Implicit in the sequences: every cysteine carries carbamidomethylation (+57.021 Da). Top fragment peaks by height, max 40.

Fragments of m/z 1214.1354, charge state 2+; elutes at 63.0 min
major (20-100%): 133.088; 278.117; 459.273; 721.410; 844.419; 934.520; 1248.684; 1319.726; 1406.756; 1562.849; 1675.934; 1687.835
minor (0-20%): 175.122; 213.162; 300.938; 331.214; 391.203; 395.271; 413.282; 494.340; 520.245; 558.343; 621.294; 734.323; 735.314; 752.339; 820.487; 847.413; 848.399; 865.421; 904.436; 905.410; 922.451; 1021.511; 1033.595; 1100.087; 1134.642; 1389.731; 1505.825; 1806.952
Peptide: YNLETMLGVSANTVNVYVQGVR (confident)
Mods: none; Precursor error: +12.3 ppm; Protein's organism: Carnobacterium maltaromaticum; Measured neutral mass: 2426.256 Da
Interpreted peaks: 175.122 -> y1; 278.117 -> b2; 331.214 -> y3; 391.203 -> b3; 459.273 -> y4; 520.245 -> b4; 558.343 -> y5; 621.294 -> b5; 721.410 -> y6; 734.323 -> b6-H2O; 735.314 -> b6-NH3; 752.339 -> b6; 820.487 -> y7; 847.413 -> b7-H2O; 848.399 -> b7-NH3; 865.421 -> b7; 904.436 -> b8-H2O; 905.410 -> b8-NH3; 922.451 -> b8; 934.520 -> y8; 1021.511 -> b9; 1033.595 -> y9; 1134.642 -> y10; 1248.684 -> y11; 1319.726 -> y12; 1389.731 -> y13-NH3; 1406.756 -> y13; 1505.825 -> y14; 1562.849 -> y15; 1675.934 -> y16

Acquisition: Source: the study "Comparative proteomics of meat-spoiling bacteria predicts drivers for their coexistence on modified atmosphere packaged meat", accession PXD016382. Sample conditions: material: bacterial cells; medium: meat simulation medium; time: exponential growth phase. Proteolytic enzyme: trypsin. Instrument and fragmentation method: Q Exactive HF-X, HCD.